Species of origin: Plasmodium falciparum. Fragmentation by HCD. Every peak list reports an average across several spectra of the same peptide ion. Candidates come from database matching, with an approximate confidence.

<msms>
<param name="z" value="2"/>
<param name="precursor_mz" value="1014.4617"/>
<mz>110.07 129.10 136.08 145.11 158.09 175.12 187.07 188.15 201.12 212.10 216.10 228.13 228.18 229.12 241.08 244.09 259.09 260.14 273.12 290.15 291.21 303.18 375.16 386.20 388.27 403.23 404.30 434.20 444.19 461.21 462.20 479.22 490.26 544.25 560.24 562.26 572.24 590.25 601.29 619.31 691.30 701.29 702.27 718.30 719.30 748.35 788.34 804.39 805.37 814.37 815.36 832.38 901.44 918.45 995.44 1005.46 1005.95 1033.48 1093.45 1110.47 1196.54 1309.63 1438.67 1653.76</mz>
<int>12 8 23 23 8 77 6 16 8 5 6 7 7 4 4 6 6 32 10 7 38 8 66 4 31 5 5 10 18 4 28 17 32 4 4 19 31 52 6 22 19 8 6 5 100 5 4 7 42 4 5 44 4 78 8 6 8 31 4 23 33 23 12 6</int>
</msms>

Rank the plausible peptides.
[iTRAQ4plex]-DDSQELYDIGEESLDR
Posterior probability: 99%

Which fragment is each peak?
y1 = 175.12, y2 = 290.15, y3 = 403.23, y4 = 490.26, y5 = 619.31, y6 = 748.35, y7 = 805.37, y8 = 918.45, y9 = 1033.48, y10 = 1196.54, y11 = 1309.63, y12 = 1438.67, y14 = 1653.76, b1 = 260.14, b2 = 375.16, b3 = 462.20, b4 = 590.25, b5 = 719.30, b6 = 832.38, b7 = 995.44, b8 = 1110.47, y1-17 = 158.09, y2-17 = 273.12, y3-17 = 386.20, y5-18 = 601.29, y7-17 = 788.34, b3-18 = 444.19, b4-18 = 572.24, b5-18 = 701.29, b5-17 = 702.27, b6-18 = 814.37, b6-17 = 815.36, b8-17 = 1093.45, a3 = 434.20, a4 = 562.26, a5 = 691.30, a6 = 804.39, precursor-18(2+) = 1005.46, precursor-17(2+) = 1005.95, int(GE) = 187.07, int(SL) = 201.12, int(SQ) = 216.10, int(DI) = 229.12, int(EE-18) = 241.08, int(EE) = 259.09, immonium Y = 136.08, tag ion = 145.11